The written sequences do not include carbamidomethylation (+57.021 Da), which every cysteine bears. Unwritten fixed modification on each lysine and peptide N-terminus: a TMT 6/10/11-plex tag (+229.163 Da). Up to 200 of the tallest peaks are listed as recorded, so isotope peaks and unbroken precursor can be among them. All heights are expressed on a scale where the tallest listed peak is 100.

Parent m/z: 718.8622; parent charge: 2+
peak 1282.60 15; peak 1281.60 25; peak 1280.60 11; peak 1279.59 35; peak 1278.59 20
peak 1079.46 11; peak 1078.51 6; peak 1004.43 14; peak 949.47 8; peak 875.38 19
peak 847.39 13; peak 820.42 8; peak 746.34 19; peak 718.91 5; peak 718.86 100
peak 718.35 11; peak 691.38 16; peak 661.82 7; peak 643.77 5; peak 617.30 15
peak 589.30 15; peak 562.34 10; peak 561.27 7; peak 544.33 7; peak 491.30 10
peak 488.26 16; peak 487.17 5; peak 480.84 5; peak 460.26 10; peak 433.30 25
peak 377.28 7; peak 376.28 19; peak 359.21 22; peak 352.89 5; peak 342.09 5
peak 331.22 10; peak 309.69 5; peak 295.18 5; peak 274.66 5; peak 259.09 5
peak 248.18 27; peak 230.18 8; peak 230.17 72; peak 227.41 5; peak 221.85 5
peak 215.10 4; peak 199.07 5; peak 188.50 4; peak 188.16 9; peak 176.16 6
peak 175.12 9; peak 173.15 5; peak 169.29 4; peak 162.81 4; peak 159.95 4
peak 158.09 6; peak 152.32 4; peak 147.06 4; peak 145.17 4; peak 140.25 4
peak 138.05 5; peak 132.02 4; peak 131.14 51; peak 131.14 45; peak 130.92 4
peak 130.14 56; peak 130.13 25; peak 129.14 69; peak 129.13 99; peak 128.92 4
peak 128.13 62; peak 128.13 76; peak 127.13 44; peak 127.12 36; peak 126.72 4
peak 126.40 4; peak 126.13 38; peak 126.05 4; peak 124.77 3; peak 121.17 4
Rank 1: EEEEEEGK
Confidence: almost certain
Mods: only the fixed ones
Chemical formula: C54[13C]8H99N11[15N]2O25
Calculated monoisotopic mass: 1435.7084 Da
Explained intensity: 75%
Backbone bonds with an ion: 7 of 7
Peaks accounted for: p^2 = 718.86, reporter = 129.13, reporter = 128.13, tag ion = 230.17, reporter = 129.14, reporter = 128.13, reporter = 130.14, reporter = 131.14, reporter = 131.14, reporter = 127.13, reporter = 126.13, reporter = 127.12, reporter = 130.13, y2 = 433.30, b1 = 359.21, b5 = 875.38, y1 = 376.28, b4 = 746.34, y4 = 691.38, b2 = 488.26, a3 = 589.30, b3 = 617.30, b6 = 1004.43, a5 = 847.39, a4 = 718.35, a1 = 331.22, y3 = 562.34, a2 = 460.26, y5 = 820.42, y6 = 949.47, y1 M+1 = 377.28, y3-18 = 544.33, y7 = 1078.51

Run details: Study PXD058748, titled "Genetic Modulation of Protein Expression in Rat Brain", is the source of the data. Sample from Rattus norvegicus. Experimental condition: material: whole brain. The protease used was trypsin. Recorded with HCD fragmentation (instrument: Orbitrap Fusion).